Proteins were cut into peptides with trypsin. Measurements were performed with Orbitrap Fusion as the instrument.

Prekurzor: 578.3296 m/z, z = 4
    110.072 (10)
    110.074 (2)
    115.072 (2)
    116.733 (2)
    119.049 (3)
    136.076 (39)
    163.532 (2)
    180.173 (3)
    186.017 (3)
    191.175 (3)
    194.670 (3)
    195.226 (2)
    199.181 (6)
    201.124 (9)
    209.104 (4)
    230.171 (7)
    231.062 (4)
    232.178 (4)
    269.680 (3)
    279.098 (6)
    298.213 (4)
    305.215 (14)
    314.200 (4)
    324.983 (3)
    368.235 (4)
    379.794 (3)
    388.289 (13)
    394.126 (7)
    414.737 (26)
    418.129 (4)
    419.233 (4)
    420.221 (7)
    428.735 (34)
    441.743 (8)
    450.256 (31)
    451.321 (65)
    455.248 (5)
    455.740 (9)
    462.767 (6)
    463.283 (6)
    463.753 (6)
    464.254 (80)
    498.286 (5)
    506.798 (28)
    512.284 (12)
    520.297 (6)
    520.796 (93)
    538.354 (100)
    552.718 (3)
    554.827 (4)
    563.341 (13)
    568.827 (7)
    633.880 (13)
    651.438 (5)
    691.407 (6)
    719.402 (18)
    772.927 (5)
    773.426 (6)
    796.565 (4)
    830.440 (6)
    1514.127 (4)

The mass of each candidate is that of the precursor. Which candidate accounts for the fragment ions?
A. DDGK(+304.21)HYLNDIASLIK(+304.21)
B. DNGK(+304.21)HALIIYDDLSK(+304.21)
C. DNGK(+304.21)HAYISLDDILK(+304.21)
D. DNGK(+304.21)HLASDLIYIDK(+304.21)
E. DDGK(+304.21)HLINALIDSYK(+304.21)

The peptide is DNGK(+304.21)HALIIYDDLSK(+304.21) (B).

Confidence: almost certain
Ions assigned: {"imm(H)": 110.072, "imm(Y)": 136.076, "LS internal": 201.124, "HA internal": 209.104, "DD internal": 231.062, "y2^2": 269.680, "YD internal": 279.098, "ALI internal": 298.213, "whole tag": 305.215, "YDD internal": 394.126, "b5-NH3^2": 420.221, "b5^2": 428.735, "y1": 451.321, "b6-H2O^2": 455.248, "b6-NH3^2": 455.740, "b6^2": 464.254, "b7-NH3^2": 512.284, "b7^2": 520.796, "y2": 538.354, "b8-NH3^2": 568.827, "b9^2": 633.880, "y3": 651.438, "a4": 691.407, "b4": 719.402, "b11^2": 772.927, "b11^2 13C": 773.426, "b12^2": 830.440}